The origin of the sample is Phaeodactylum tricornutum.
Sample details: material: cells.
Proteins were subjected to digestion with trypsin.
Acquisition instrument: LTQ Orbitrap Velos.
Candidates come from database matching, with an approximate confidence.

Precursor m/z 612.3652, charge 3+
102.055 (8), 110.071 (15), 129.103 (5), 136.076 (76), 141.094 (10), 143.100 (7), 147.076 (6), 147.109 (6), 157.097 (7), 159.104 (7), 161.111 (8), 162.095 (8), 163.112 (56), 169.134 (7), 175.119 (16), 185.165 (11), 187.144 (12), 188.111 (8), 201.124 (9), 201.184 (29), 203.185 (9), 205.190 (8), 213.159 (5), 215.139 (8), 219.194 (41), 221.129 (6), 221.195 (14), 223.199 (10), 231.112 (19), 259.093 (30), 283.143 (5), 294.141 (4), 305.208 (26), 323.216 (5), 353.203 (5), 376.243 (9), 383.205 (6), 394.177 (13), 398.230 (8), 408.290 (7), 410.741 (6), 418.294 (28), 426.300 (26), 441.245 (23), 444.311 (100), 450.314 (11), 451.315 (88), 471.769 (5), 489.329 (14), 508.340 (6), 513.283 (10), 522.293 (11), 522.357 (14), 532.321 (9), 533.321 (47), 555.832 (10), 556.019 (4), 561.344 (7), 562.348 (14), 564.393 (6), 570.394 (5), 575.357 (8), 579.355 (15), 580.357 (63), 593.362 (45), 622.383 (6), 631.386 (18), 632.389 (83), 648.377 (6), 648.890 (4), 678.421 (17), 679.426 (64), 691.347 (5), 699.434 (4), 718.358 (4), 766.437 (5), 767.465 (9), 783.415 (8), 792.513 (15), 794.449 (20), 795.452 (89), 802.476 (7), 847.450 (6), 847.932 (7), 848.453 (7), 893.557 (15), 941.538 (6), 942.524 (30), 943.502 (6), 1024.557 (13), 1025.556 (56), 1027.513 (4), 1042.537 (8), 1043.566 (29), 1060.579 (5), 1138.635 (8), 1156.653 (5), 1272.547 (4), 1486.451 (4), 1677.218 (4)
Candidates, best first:
* [+304.2054]-LDVYFTIVEK[+304.2054], probability 0.99
Modified residues: an iTRAQ 8-plex tag on the N-terminus and an iTRAQ 8-plex tag on K10 | Theoretical neutral mass: 1834.0702 Da | Precursor error: +2.0 ppm | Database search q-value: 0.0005 | Source protein: AB hydrolase-1 domain-containing protein (PHATRDRAFT_47448, B7G3E7) | Position in protein: 194-203 | Precursor neutral mass: 1834.074 Da | Order taken from the database: none
Annotation: y1+ (451.315), y2+ (580.357), y3+ (679.426), y4+ (792.513), y5+ (893.557), b1+ (418.294), b2+ (533.321), b3+ (632.389), b4+ (795.452), b5+ (942.524), b6+ (1043.566), b7+ (1156.653), y2-H2O+ (562.348), b6-H2O+ (1025.556), b7-H2O+ (1138.635), internal IV-CO (185.165), internal TI-CO (187.144), internal IV (213.159), internal TI (215.139), imm. E (102.055), imm. Y (136.076)